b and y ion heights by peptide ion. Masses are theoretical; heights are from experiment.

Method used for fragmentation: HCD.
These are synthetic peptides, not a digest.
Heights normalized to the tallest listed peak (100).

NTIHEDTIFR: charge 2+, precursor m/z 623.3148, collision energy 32
pk 175.119 14 "y1"
pk 216.098 32 "b2"
pk 322.187 6 "y2"
pk 329.182 5 "b3"
pk 435.271 4 "y3"
pk 459.227 82 "y7(2+)"
pk 466.241 8 "b4"
pk 515.769 19 "y8(2+)"
pk 536.319 26 "y4"
pk 566.293 9 "y9(2+)"
pk 595.283 3 "b5"
pk 651.346 30 "y5"
pk 710.310 5 "b6"
pk 780.389 57 "y6"
pk 917.448 100 "y7"
pk 924.442 2 "b8"
pk 1030.532 22 "y8"
pk 1131.579 2 "y9"

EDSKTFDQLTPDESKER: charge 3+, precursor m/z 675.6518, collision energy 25
pk 175.119 3 "y1"
pk 245.077 3 "b2"
pk 260.148 1 "y4(2+)"
pk 304.162 1 "y2"
pk 324.669 2 "y5(2+)"
pk 430.709 70 "y7(2+)"
pk 432.257 1 "y3"
pk 460.204 1 "b4"
pk 476.206 10 "b8(2+)"
pk 481.233 21 "y8(2+)"
pk 519.289 3 "y4"
pk 532.748 7 "b9(2+)"
pk 537.775 2 "y9(2+)"
pk 561.251 2 "b5"
pk 583.272 17 "b10(2+)"
pk 601.804 4 "y10(2+)"
pk 648.331 8 "y5"
pk 659.318 2 "y11(2+)"
pk 708.320 1 "b6"
pk 732.852 3 "y12(2+)"
pk 763.358 7 "y6"
pk 783.376 7 "y13(2+)"
pk 823.347 5 "b7"
pk 847.423 2 "y14(2+)"
pk 860.411 100 "y7"
pk 890.939 3 "y15(2+)"
pk 951.405 15 "b8"
pk 961.458 17 "y8"
pk 1064.490 7 "b9"
pk 1074.543 3 "y9"
pk 1165.537 5 "b10"

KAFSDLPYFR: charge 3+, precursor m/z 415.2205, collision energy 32
pk 175.119 20 "y1"
pk 200.139 4 "b2"
pk 291.655 34 "y4(2+)"
pk 322.187 21 "y2"
pk 347.208 5 "b3"
pk 434.240 3 "b4"
pk 485.251 60 "y3"
pk 549.267 58 "b5"
pk 582.303 100 "y4"
pk 662.351 10 "b6"

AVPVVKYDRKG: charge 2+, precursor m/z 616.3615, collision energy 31
pk 171.113 3 "b2"
pk 268.166 2 "b3"
pk 360.235 2 "y3"
pk 367.234 2 "b4"
pk 433.248 4 "y7(2+)"
pk 475.262 1 "y4"
pk 482.782 1 "y8(2+)"
pk 531.309 100 "y9(2+)"
pk 580.843 1 "y10(2+)"
pk 638.326 6 "y5"
pk 766.421 8 "y6"
pk 865.489 9 "y7"
pk 964.557 2 "y8"
pk 1061.610 9 "y9"

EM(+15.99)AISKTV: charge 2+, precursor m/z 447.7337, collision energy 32
pk 118.086 20 "y1"
pk 219.134 44 "y2"
pk 277.085 29 "b2"
pk 347.229 34 "y3"
pk 348.122 20 "b3"
pk 383.212 3 "y7(2+)"
pk 434.261 100 "y4"
pk 461.206 3 "b4"
pk 547.345 31 "y5"
pk 618.382 73 "y6"
pk 765.417 2 "y7"
pk 777.381 3 "b7"

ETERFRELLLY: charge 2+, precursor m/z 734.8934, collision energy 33
pk 182.081 31 "y1"
pk 231.098 5 "b2"
pk 295.165 45 "y2"
pk 408.249 3 "y3"
pk 410.209 18 "b6(2+)"
pk 474.730 38 "b7(2+)"
pk 516.241 11 "b4"
pk 531.272 24 "b8(2+)"
pk 555.327 65 "y8(2+)"
pk 587.814 65 "b9(2+)"
pk 619.848 8 "y9(2+)"
pk 644.356 100 "b10(2+)"
pk 663.310 2 "b5"
pk 670.372 95 "y10(2+)"
pk 806.477 8 "y6"
pk 819.411 4 "b6"
pk 953.545 19 "y7"

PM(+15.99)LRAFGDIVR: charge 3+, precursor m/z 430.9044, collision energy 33
pk 175.119 47 "y1"
pk 245.095 11 "b2"
pk 257.644 7 "b4(2+)"
pk 274.187 16 "y2"
pk 293.163 2 "b5(2+)"
pk 387.271 56 "y3"
pk 452.721 11 "b8(2+)"
pk 467.267 18 "y8(2+)"
pk 502.298 11 "y4"
pk 523.809 100 "y9(2+)"
pk 559.320 33 "y5"
pk 597.327 67 "y10(2+)"
pk 706.388 11 "y6"
pk 777.425 18 "y7"
pk 904.435 7 "b8"

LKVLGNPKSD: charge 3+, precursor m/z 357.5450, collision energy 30
pk 134.045 12 "y1"
pk 221.077 13 "y2"
pk 223.616 48 "y4(2+)"
pk 242.186 26 "b2"
pk 341.255 23 "b3"
pk 349.172 28 "y3"
pk 446.225 100 "y4"
pk 454.339 7 "b4"
pk 479.272 7 "y9(2+)"
pk 511.360 20 "b5"
pk 560.267 3 "y5"
pk 617.289 7 "y6"
pk 730.373 9 "y7"
pk 829.441 2 "y8"

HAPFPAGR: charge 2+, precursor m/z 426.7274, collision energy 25
pk 209.103 63 "b2"
pk 322.679 2 "y6(2+)"
pk 358.198 1 "y7(2+)"
pk 400.230 4 "y4"
pk 547.299 2 "y5"
pk 644.352 100 "y6"
pk 715.389 10 "y7"